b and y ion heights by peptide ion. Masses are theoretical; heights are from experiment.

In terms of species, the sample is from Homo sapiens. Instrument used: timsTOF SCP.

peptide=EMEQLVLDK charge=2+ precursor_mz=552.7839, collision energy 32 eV
261.0904	14	b2
262.1397	36	y2
375.2238	100	y3
474.2922	54	y4
518.1915	29	b4
587.3763	14	y5
631.2756	12	b5
715.4349	19	y6
730.3440	17	b6
844.4775	29	y7
975.5179	19	y8

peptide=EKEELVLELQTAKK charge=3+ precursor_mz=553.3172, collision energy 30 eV
275.2078	36	y2
344.7213	85	y6++
346.2449	53	y3
387.1874	75	b3
409.2425	54	y7++
421.2369	96	b7++
447.2926	66	y4
465.7846	69	y8++
485.7582	64	b8++
515.3188	61	y9++
516.2300	42	b4
542.3002	91	b9++
571.8608	100	y10++
575.3511	92	y5
629.3141	63	b5
636.3821	84	y11++
656.8534	54	b11++
688.4352	92	y6
692.3719	37	b12++
700.9034	67	y12++
728.3825	71	b6
817.4778	51	y7
841.4666	37	b7
930.5619	52	y8
970.5092	27	b8
1083.5933	30	b9

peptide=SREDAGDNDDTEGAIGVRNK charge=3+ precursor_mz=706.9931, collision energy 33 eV
516.3253	31	y4
538.1998	100	b10++
573.3467	71	y5
616.2686	50	b6
653.2449	90	b12++
686.4308	40	y6
814.4894	40	y8
845.3384	57	b8
943.5320	42	y9

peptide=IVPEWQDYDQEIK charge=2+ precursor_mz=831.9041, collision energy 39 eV
260.1969	53	y2
389.2395	100	y3
439.2551	81	b4
517.2980	95	y4
625.3344	55	b5
632.3250	62	y5
753.3930	30	b6
795.3883	80	y6
868.4199	31	b7
910.4153	58	y7
1038.4739	36	y8
1224.5531	52	y9
1450.6486	59	y11

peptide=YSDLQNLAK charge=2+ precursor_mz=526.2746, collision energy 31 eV
331.2340	62	y3
366.1296	51	b3
445.2769	52	y4
479.2137	93	b4
573.3355	48	y5
686.4196	50	y6
801.4465	75	y7
888.4785	100	y8